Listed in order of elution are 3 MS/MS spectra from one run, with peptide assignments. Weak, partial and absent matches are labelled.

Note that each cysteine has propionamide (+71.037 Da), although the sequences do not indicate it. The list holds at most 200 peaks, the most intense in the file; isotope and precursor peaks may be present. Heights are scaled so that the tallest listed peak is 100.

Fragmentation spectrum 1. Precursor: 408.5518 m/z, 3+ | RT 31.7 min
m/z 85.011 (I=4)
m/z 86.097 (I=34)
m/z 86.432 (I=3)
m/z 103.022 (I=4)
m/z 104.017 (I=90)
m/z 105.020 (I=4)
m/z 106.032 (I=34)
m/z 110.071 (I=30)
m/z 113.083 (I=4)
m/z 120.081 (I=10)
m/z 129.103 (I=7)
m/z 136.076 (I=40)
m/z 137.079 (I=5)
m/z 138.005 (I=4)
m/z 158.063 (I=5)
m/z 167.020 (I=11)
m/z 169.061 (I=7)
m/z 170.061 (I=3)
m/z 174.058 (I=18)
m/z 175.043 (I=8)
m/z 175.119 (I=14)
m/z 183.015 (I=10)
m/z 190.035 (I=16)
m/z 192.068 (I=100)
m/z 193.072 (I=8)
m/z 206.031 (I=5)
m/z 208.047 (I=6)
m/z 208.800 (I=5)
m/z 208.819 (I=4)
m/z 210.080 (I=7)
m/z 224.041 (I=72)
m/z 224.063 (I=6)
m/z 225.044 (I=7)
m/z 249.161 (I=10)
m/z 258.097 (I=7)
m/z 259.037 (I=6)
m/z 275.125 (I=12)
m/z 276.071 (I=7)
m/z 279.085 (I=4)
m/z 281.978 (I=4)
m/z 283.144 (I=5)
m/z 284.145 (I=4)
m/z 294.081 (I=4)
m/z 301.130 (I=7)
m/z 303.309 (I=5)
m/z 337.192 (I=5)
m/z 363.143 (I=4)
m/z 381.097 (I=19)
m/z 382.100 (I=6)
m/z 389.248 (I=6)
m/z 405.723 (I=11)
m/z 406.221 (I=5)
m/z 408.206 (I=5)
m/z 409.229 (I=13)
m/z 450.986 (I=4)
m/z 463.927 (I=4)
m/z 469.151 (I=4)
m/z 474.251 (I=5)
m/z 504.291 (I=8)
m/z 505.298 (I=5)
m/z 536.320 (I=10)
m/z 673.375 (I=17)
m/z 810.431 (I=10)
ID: LYHHHFITR
Certainty: good, 95%
Next best: none
Modifications: none | Precursor mass error: -1.9 ppm
Peak labels: 86.097 is immonium L/I, 110.071 is immonium H, 120.081 is immonium F, 136.076 is immonium Y, 137.079 is immonium Y M+1, 175.119 is y1, 249.161 is a2, 337.192 is y5²⁺, 389.248 is y3, 405.723 is y6²⁺, 406.221 is y6²⁺ M+1, 474.251 is y7²⁺, 536.320 is y4, 673.375 is y5, 810.431 is y6

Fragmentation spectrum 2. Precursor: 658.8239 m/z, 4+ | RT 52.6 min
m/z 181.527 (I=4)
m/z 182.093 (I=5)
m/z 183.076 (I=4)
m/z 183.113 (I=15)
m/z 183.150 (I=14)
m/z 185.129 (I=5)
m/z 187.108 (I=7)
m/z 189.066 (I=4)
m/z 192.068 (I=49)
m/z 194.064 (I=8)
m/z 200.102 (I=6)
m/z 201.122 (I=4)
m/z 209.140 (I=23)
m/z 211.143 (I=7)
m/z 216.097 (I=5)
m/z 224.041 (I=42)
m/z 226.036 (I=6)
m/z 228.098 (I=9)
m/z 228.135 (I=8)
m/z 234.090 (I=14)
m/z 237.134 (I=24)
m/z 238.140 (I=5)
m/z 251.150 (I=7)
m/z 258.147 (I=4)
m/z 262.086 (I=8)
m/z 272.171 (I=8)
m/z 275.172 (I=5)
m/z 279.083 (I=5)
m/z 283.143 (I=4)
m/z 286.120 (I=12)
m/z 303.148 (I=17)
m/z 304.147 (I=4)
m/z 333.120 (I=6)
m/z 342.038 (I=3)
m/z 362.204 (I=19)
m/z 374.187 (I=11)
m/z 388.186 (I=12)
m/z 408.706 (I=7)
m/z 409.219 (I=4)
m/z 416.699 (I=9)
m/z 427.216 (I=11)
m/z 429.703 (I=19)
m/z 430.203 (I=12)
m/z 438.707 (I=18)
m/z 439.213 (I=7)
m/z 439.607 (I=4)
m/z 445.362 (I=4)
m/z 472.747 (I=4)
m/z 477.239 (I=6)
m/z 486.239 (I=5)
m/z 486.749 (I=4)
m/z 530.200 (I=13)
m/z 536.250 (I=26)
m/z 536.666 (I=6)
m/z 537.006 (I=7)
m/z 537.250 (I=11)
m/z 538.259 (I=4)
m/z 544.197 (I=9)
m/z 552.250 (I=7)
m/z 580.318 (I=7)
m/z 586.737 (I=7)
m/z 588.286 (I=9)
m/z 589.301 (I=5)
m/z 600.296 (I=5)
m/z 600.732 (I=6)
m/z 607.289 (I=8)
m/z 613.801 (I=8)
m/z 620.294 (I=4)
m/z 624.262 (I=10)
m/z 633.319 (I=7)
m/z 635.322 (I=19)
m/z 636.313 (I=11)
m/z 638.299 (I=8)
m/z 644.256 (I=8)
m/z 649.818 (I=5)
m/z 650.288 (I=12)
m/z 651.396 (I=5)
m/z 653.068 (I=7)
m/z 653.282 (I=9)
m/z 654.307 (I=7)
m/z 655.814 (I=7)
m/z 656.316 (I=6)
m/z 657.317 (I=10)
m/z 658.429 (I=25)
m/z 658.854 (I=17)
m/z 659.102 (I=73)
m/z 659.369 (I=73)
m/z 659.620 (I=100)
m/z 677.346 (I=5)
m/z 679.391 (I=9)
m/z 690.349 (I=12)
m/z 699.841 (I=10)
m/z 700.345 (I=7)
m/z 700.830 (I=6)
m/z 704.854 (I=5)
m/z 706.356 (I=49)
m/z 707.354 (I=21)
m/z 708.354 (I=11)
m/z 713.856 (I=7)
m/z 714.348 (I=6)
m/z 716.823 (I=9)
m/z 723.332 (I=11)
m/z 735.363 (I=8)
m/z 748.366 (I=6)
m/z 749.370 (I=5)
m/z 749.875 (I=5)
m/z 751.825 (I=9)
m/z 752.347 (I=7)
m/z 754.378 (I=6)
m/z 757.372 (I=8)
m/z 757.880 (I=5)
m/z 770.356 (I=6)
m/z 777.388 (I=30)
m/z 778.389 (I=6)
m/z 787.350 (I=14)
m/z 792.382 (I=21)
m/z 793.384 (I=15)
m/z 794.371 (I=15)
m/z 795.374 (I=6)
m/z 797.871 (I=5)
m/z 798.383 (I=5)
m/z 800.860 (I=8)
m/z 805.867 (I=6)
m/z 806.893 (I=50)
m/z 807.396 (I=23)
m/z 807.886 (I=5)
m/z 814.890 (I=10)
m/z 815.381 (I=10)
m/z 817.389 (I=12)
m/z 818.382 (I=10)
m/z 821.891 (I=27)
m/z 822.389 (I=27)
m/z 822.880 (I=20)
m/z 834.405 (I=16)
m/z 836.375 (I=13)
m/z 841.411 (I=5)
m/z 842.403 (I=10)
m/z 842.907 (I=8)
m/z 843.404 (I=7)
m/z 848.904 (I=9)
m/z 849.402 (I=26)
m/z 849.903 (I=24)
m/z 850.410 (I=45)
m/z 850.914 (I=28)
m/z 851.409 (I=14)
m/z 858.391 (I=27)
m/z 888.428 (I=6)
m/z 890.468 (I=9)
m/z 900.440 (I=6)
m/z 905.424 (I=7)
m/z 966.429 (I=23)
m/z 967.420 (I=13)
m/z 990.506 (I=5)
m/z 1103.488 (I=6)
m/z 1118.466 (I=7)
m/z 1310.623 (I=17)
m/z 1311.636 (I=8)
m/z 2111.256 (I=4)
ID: HVWSQHTLPITDLHCGFGGPMAR as its M+1 isotope
Certainty: firm, 99%
Next best: none
Modifications: only the fixed ones | Protein: WD repeat-containing protein 18 (Wdr18, Q4VBE8)
Peak labels: 209.140 is a2, 237.134 is b2, 238.140 is b2 M+1, 286.120 is int(GPM), 388.186 is b6²⁺, 427.216 is int(PITD), 429.703 is b7-H2O²⁺, 430.203 is b7-H2O²⁺ M+1, 438.707 is b7²⁺, 439.213 is b7²⁺ M+1, 486.239 is b8-H2O²⁺, 552.250 is y10²⁺, 588.286 is y6, 620.294 is b5-H2O, 638.299 is b5, 654.307 is parent-NH3⁴⁺, 699.841 is b12-NH3²⁺, 700.345 is b12-NH3²⁺ M+1, 716.823 is y13²⁺, 735.363 is y7, 792.382 is y8, 793.384 is y8 M+1, 821.891 is y15²⁺, 822.389 is y15²⁺ M+1, 858.391 is b7-H2O, 966.429 is y9, 1103.488 is y10

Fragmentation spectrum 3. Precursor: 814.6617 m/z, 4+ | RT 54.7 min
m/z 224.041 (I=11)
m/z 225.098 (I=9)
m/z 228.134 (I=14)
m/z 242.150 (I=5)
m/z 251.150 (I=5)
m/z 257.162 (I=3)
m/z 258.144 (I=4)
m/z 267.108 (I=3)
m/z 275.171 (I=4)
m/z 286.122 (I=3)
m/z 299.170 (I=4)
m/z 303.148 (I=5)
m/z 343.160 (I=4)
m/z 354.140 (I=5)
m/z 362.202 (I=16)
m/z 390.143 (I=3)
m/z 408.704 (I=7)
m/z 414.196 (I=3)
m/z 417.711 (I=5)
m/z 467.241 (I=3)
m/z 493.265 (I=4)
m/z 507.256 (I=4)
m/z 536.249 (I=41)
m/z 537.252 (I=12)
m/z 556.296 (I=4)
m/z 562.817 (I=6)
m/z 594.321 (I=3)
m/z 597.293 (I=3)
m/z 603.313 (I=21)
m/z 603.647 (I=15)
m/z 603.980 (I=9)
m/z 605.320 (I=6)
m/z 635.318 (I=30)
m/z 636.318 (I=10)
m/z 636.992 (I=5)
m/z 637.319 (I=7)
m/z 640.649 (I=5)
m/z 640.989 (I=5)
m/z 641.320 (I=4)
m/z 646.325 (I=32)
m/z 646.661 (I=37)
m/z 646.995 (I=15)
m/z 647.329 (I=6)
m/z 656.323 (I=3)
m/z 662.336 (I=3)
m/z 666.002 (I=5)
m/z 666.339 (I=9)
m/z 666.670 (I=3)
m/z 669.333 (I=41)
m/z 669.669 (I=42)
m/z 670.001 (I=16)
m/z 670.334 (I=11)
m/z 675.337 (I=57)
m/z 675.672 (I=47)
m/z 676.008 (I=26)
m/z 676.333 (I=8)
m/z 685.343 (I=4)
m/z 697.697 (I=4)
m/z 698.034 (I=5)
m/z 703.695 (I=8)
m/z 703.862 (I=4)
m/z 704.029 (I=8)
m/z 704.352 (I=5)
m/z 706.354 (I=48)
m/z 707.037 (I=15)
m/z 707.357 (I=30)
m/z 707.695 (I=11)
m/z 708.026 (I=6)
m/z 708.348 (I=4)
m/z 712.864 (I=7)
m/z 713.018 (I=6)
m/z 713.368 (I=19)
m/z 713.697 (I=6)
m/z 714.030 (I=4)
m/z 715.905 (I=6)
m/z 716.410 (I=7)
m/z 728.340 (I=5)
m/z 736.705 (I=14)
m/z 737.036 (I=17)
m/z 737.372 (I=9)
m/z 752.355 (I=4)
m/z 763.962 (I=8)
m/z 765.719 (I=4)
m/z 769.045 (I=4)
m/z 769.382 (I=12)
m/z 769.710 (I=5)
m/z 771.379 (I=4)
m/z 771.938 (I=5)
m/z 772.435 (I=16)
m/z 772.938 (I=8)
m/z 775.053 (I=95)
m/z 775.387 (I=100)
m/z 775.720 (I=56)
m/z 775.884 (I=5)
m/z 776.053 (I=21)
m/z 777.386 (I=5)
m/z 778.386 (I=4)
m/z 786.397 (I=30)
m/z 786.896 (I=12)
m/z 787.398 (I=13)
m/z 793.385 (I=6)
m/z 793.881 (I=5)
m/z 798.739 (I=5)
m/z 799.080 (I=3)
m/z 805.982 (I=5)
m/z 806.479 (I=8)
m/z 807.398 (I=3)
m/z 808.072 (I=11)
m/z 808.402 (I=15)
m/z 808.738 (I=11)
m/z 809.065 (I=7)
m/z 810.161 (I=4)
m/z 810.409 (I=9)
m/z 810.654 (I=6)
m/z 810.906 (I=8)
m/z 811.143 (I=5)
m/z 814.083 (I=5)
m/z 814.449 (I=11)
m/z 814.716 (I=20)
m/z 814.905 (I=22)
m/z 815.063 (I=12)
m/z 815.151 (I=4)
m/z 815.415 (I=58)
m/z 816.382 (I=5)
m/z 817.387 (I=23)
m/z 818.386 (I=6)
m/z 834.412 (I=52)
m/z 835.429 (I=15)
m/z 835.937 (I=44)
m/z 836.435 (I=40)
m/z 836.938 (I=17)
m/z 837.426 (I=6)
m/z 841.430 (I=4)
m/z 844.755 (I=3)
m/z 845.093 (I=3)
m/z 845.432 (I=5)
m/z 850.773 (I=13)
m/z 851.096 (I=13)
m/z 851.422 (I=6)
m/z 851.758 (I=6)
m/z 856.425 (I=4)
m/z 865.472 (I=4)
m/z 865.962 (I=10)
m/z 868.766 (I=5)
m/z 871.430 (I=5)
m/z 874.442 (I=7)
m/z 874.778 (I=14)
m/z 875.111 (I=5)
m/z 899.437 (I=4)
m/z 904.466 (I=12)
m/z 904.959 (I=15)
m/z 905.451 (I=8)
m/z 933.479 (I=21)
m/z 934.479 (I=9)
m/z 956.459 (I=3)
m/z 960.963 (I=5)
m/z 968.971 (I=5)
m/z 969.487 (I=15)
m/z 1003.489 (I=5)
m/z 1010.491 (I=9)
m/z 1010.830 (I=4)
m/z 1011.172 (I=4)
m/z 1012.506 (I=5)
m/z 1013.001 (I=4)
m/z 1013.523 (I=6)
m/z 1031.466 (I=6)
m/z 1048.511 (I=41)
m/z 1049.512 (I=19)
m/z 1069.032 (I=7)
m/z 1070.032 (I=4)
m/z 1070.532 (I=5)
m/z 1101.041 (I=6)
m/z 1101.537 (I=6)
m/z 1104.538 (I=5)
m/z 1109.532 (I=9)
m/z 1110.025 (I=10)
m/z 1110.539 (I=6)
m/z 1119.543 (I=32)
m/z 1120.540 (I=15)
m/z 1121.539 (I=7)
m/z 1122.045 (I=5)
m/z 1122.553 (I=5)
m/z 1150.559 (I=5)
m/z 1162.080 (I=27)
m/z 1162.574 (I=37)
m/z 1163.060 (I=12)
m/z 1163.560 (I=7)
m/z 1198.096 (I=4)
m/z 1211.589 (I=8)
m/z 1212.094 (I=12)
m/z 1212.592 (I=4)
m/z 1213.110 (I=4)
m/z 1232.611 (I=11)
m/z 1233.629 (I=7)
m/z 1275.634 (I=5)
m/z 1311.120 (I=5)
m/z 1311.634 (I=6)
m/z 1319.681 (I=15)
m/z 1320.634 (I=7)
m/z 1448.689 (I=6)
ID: N[Ammonia-loss]LTKDRCKPVNTFVHESLADVQAVCSQK
Certainty: speculative, 25%
Next best: NLTKDRCKPVN[Ammonia-loss]TFVHESLADVQAVCSQK - speculative, 10%
Peak labels for the leading candidate: 228.134 is int(VQ), 257.162 is y2-H2O, 258.144 is y2-NH3, 267.108 is int(HE), 275.171 is y2, 299.170 is int(VQA), 303.148 is int(CK), 343.160 is int(DVQ), 354.140 is int(HES), 362.202 is y3, 390.143 is int(CSQ), 408.704 is y7-H2O²⁺, 414.196 is int(ADVQ), 417.711 is y7²⁺, 467.241 is y8²⁺, 507.256 is b8²⁺, 536.249 is y4, 537.252 is y4 M+1, 603.313 is b15³⁺, 603.647 is b15³⁺ M+1, 603.980 is b15³⁺ M+2, 605.320 is b10²⁺, 635.318 is y5, 636.318 is y5 M+1, 637.319 is y5 M+2, 646.325 is b16³⁺, 646.661 is b16³⁺ M+1, 646.995 is b16³⁺ M+2, 647.329 is b16³⁺ M+3, 662.336 is b11²⁺, 675.337 is b17³⁺, 675.672 is b17³⁺ M+1, 676.008 is b17³⁺ M+2, 703.862 is b12-H2O²⁺, 704.352 is b12-NH3²⁺, 706.354 is y6, 707.357 is y6 M+1, 712.864 is b12²⁺, 713.018 is b18³⁺, 736.705 is b19³⁺, 737.036 is b19³⁺ M+1, 737.372 is b19³⁺ M+2, 775.053 is b20³⁺, 775.387 is b20³⁺ M+1, 775.720 is b20³⁺ M+2, 776.053 is b20³⁺ M+3, 777.386 is b13-H2O²⁺, 786.397 is b13²⁺, 786.896 is b13²⁺ M+1, 787.398 is b13²⁺ M+2, 793.385 is y14²⁺, 793.881 is y14²⁺ M+1, 808.072 is b21³⁺, 808.402 is b21³⁺ M+1, 808.738 is b21³⁺ M+2, 809.065 is b21³⁺ M+3, 810.161 is parent-H2O⁴⁺, 810.409 is parent-NH3⁴⁺, 810.654 is parent-NH3⁴⁺ M+1, 810.906 is parent-NH3⁴⁺ M+2, 817.387 is y7-NH3, 818.386 is y7-NH3 M+1, 834.412 is y7, 835.937 is b14²⁺, 836.435 is b14²⁺ M+1, 836.938 is b14²⁺ M+2, 850.773 is b22³⁺, 874.442 is b23³⁺, 874.778 is b23³⁺ M+1, 875.111 is b23³⁺ M+2, 904.466 is b15²⁺, 904.959 is b15²⁺ M+1, 933.479 is y8, 934.479 is y8 M+1, 968.971 is b16²⁺, 1003.489 is b17-H2O²⁺, 1012.506 is b17²⁺, 1013.001 is b17²⁺ M+1, 1013.523 is b8, 1031.466 is y9-NH3, 1048.511 is y9, 1049.512 is y9 M+1, 1069.032 is b18²⁺, 1119.543 is y10, 1120.540 is y10 M+1, 1121.539 is y10 M+2, 1162.080 is b20²⁺, 1162.574 is b20²⁺ M+1, 1211.589 is b21²⁺, 1212.094 is b21²⁺ M+1, 1212.592 is b21²⁺ M+2, 1232.611 is y11, 1275.634 is b22²⁺, 1319.681 is y12, 1448.689 is y13

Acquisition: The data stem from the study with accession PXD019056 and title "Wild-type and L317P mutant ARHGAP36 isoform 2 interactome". Taxon: Mus musculus. NIH-3T3 cells expressing LAP-tagged ARHGAP36 (24 h post-transduction) lysed; anti-GFP capture, PreScission elution, S-protein agarose purification; on-bead DTT/acrylamide reduction-alkylation and Trypsin/LysC digestion; nanoLC-MS/MS (Q Exactive HF-X or Orbitrap Fusion), Byonic search, spectral counting. The sample: strain: NIH-3T3; material: fibroblast cells; treatment: retroviral transduction of ARHGAP36-LAP; time: 24 hours after transduction; medium: DMEM with 10% calf serum; extract: LAP tandem affinity purification (anti-GFP and S-protein beads), on-bead digest. The proteins underwent trypsin digestion.